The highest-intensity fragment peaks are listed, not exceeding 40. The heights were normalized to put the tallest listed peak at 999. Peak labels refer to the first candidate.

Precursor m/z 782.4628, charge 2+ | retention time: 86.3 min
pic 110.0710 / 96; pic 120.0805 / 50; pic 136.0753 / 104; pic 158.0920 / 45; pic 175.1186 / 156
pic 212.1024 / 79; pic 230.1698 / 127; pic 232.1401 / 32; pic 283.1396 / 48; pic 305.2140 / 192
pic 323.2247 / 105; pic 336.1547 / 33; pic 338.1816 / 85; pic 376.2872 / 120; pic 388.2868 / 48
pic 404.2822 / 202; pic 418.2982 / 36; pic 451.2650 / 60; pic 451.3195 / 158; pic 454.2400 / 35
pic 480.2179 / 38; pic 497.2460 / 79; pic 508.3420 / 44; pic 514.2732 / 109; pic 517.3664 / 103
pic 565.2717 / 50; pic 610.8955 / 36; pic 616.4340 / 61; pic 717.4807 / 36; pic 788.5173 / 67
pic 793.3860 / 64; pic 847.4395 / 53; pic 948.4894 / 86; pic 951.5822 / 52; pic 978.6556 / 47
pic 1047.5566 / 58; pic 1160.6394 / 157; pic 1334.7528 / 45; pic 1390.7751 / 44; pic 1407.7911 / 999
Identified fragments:
175.1186: y(1)+
232.1401: y(2)+
514.2732: y(5)+
847.4395: y(8)+
948.4894: y(9)+
1047.5566: y(10)+
1160.6394: y(11)+
404.2822: b(1)+
517.3664: b(2)+
616.4340: b(3)+
717.4807: b(4)+
788.5173: b(5)+
951.5822: b(6)+
158.0920: y(1)-NH3+
497.2460: y(5)-NH3+
376.2872: a(1)+
283.1396: int. PNA
336.1547: int. TAY
136.0753: imm Y
305.2140: whole tag
Putative peptide: (tmtpro)-VLVTAYVPNAGR (very high, 99%)
PTMs: a TMTpro tag on the N-terminus
Calculated monoisotopic mass: 1562.9105 Da
Matched intensity: 44%
Cleavages seen: 9 of 11
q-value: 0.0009
Organism: Mus musculus
Cleavage: one end was not made by the enzyme
Stretches of unproven order: P8-A10

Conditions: The material is from Mus musculus. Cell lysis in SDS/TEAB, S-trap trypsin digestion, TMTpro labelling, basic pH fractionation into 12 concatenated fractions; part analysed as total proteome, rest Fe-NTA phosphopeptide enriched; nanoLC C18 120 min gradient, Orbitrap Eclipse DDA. Recorded for this sample: material: chondrocytes; extract: total protein (unenriched); fraction: 05. The peptides result from digestion with trypsin.